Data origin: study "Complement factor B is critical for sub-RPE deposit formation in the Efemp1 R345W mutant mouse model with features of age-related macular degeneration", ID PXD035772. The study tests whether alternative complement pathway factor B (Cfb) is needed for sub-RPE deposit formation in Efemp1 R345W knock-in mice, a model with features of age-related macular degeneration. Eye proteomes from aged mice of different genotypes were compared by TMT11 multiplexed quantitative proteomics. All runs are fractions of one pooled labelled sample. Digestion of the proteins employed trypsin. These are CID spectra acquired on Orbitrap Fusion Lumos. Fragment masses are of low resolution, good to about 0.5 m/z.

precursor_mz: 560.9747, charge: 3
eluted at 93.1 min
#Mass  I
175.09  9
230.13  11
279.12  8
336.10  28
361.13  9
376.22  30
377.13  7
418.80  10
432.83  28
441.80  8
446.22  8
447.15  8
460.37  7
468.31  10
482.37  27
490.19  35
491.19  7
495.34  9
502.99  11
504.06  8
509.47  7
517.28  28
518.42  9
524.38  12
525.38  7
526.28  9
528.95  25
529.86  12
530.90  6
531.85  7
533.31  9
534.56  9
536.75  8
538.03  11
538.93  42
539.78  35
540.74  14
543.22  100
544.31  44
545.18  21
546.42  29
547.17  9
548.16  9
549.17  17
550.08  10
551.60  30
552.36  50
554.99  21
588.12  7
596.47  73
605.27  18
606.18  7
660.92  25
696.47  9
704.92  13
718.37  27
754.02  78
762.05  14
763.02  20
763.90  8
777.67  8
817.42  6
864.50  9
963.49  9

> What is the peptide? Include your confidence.
(tmt)-RTTYLVLDEADR (0.99)

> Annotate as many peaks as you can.
175.09 y1 +R, 361.13 y3 +AD, 490.19 y4 +E, 605.27 y5 +D, 718.37 y6 +L, 817.42 y7 +V, 547.17 y9 2+ +YL, 376.22 b4 2+, 864.50 b5 +L, 432.83 b5 2+, 963.49 b6 +V, 482.37 b6 2+, 538.93 b7 2+ +L, 596.47 b8 2+ +D, 660.92 b9 2+ +E, 696.47 b10 2+ +A, 754.02 b11 2+ +D, 554.99 parent-H2O 3+, 491.19 y4 M+1, 606.18 y5 M+1

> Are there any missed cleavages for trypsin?
The enzyme failed to cut after R1, giving a count of 1.